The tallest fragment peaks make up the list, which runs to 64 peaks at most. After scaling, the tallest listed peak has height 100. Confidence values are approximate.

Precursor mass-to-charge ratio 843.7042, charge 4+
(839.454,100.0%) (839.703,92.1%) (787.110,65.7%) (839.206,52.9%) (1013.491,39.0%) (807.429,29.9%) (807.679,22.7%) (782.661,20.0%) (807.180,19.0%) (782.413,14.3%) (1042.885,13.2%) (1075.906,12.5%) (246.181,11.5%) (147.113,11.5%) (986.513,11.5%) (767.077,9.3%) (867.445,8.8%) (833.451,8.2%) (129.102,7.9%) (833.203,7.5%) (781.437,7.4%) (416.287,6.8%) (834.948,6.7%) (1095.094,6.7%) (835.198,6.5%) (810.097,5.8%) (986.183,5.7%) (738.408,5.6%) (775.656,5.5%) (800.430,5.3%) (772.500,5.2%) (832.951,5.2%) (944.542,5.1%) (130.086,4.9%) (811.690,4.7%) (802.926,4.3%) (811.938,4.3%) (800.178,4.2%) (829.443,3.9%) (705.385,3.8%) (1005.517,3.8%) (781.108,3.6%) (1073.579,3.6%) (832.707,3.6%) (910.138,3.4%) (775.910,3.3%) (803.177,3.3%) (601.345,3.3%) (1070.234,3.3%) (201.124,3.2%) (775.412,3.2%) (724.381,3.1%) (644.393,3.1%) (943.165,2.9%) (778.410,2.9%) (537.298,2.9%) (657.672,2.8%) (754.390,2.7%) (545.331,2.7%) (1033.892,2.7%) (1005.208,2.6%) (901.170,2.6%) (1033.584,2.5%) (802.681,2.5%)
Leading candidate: AYEISNVARVLQLNLWQGDKEKSPVPNFR, low
Neutral mass: 3370.788 Da
Fragment assignments: y9²⁺ = 537.298, y10²⁺ = 601.345, b20³⁺ = 767.077, b21³⁺ = 810.097, precursor-H2O⁴⁺ = 839.206, precursor-NH3⁴⁺ = 839.454, precursor-NH3⁴⁺+i = 839.703, y8 = 944.542, b9-H2O = 986.513, y9 = 1073.579

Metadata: Sample origin: Akkermansia muciniphila ATCC BAA-835. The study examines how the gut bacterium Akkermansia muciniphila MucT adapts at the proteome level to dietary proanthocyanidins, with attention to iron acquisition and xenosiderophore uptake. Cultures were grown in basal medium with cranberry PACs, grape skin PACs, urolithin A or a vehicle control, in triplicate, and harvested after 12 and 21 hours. The sample: strain: MucT (ATCC BAA-835); material: cells; medium: basal medium; treatment: vehicle control; time: 12 h. Protein cleavage by trypsin. For these measurements the instrument was Orbitrap Exploris 480 and fragmentation was done by HCD.